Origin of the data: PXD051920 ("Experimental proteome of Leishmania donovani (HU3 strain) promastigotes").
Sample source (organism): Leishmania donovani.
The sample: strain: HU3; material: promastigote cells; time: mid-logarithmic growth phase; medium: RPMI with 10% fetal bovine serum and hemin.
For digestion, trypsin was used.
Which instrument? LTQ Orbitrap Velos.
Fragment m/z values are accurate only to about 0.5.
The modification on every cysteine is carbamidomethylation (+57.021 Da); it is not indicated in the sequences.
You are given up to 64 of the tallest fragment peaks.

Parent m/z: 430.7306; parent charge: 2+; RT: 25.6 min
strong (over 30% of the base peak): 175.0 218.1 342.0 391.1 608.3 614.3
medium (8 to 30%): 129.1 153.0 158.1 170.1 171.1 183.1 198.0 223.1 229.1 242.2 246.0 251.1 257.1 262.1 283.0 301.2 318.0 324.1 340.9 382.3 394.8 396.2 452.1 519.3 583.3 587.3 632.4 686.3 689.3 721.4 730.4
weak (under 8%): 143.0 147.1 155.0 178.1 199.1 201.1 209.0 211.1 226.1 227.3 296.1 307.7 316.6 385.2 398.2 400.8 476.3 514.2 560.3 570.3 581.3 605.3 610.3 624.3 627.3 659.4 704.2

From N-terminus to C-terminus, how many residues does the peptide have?
Peptide length = 7 residues.

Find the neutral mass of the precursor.
(m/z − 1.00728) × 2 = 859.447 Da.

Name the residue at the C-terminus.
The residue is arginine (R).

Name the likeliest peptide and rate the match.
EVLQESR
Confidence: 0.95

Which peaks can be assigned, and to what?
b3 (342.0); y1 (175.0); y3 (391.1); y4 (519.3); y5 (632.4); b2 (229.1); b3-H2O (324.1); y2 (262.1); b6 (686.3); y1-NH3 (158.1); y5^2 (316.6); b2-H2O (211.1); a2 (201.1); b5-H2O (581.3)

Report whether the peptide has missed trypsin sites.
No.

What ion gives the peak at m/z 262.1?
The identity of the m/z 262.1 peak is y2: the last 2 residues (SR), charge 1+.